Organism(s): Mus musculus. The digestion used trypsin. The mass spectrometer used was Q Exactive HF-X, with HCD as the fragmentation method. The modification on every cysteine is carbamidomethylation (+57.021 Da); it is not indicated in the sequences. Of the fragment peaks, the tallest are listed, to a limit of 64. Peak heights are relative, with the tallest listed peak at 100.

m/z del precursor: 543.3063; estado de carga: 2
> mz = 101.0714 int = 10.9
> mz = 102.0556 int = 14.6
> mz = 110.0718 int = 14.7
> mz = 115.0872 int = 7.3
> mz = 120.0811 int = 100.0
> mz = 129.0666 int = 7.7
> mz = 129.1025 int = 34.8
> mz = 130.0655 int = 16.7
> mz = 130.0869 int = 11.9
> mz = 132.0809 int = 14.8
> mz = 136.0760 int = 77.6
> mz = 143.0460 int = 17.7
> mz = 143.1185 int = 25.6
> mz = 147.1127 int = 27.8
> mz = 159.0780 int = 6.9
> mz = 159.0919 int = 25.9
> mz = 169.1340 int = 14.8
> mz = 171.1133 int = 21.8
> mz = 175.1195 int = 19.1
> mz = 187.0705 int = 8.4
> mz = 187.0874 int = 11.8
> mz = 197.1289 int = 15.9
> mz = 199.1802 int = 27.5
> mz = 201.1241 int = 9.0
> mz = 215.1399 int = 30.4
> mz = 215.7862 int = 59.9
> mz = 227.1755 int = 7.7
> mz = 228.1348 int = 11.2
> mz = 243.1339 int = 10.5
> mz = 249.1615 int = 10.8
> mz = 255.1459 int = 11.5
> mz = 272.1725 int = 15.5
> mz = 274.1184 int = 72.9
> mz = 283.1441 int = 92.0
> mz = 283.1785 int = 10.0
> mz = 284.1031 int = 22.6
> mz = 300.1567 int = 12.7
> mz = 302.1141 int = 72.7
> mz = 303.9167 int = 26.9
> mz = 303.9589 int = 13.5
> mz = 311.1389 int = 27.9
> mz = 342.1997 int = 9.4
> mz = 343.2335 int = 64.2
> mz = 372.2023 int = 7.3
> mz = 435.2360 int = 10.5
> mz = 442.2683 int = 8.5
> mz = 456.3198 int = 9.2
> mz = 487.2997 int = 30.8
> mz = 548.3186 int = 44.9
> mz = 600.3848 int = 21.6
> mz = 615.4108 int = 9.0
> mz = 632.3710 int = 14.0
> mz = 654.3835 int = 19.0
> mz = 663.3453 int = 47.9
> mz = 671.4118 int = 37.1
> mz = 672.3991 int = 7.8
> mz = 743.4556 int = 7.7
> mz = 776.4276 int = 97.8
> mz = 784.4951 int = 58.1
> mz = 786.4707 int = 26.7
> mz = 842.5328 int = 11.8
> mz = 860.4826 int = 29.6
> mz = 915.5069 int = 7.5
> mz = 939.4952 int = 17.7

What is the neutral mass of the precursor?
M = (m/z − 1.00728) × 2 = 1084.598 Da.

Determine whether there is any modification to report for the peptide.
No modification to report.

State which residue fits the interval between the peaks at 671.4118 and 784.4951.
Delta = 113.0833; match: leucine or isoleucine (L/I) (residue mass 113.0841).

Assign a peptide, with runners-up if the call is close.
DWLQSLPVK (0.99)

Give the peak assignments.
  101.0714 immonium Q
  129.1025 y1-H2O
  130.0869 y1-NH3
  147.1127 y1
  159.0919 immonium W
  274.1184 a2
  284.1031 b2-H2O
  302.1141 b2
  343.2335 y3
  442.2683 internal-LQSL
  456.3198 y4
  654.3835 y6-NH3
  671.4118 y6
  784.4951 y7
  939.4952 b8
Further peaks fit a co-eluting peptide: FYLDLYPR, charge 2, m/z 543.79; its peaks: y1 175.1195, y2 272.1725, b2 311.1389, y3 435.2360, y4 548.3186, y5 663.3453, y6 776.4276